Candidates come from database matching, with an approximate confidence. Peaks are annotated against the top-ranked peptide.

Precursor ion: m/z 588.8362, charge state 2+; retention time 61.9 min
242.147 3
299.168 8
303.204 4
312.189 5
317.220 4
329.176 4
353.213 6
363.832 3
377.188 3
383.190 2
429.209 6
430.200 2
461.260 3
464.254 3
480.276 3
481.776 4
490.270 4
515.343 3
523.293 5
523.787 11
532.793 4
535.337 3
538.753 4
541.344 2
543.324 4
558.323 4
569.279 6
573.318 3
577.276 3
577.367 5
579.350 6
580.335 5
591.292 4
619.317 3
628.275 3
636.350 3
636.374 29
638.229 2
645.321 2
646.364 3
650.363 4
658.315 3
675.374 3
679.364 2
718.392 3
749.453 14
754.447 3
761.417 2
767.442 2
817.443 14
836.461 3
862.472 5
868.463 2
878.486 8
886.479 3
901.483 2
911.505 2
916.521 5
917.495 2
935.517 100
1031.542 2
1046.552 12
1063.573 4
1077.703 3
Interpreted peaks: 242.147 (b2) | 299.168 (b3) | 317.220 (y3) | 480.276 (y4) | 523.293 (b5-H2O) | 523.787 (y10-NH3++) | 579.350 (y5) | 636.374 (y6) | 749.453 (y7) | 878.486 (y8) | 917.495 (y9-H2O) | 935.517 (y9) | 1046.552 (y10-NH3) | 1063.573 (y10)
Rank 1: IQGEIGVYGIK 99%
Modifications: none
Precursor error: +2.4 ppm
Backbone bonds with an ion: 8 of 10
Protein match: Putative MetA-pathway of phenol degradation (SAMN05444388_105168, A0A1M5NYD2)
Location: 57-67
Protein's organism: Flavobacterium johnsoniae
Peptide ends: one end was not made by the enzyme
Order not fixed by the main ion series: G9-K11

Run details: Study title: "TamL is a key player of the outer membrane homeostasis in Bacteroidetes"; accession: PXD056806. Sample origin: Flavobacterium johnsoniae. Experimental condition: medium: CYE medium. enzyme=trypsin. Measurements were performed with timsTOF Pro as the instrument.